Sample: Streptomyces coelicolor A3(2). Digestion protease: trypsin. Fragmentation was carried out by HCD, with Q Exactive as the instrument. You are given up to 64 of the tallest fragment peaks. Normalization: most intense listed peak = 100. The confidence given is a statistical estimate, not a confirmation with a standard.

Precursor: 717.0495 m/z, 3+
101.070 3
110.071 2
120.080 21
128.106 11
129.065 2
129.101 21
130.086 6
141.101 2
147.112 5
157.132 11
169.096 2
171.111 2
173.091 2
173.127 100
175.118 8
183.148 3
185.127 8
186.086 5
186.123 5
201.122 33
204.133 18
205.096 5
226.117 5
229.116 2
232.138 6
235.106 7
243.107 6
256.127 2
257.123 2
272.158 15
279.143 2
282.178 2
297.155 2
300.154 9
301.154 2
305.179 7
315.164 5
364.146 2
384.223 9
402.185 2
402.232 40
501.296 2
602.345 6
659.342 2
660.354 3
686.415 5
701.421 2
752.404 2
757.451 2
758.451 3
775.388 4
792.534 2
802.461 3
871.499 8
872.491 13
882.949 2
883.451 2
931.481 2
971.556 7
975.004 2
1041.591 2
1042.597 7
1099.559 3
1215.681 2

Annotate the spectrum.
ion	m/z
y1	147.11
y2	204.13
y3	305.18
y4	402.23
y5	501.30
y6	602.35
y7	701.42
y8	802.46
y12	1215.68
y17++	882.95
y19++	975.00
b2	201.12
b3	272.16
y1-H2O	129.10
y1-NH3	130.09
y2-H2O	186.12
y4-H2O	384.22
a2	173.13
internal IA-CO	157.13
internal TA	173.09
internal IA	185.13
internal LD	229.12
internal PTG	256.13
internal ALD	300.15
internal DFT	364.15
imm F	120.08
y17++ 13C	883.45

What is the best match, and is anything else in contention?
#1 SIALDFTADGDKLTVTVPTGK 0.99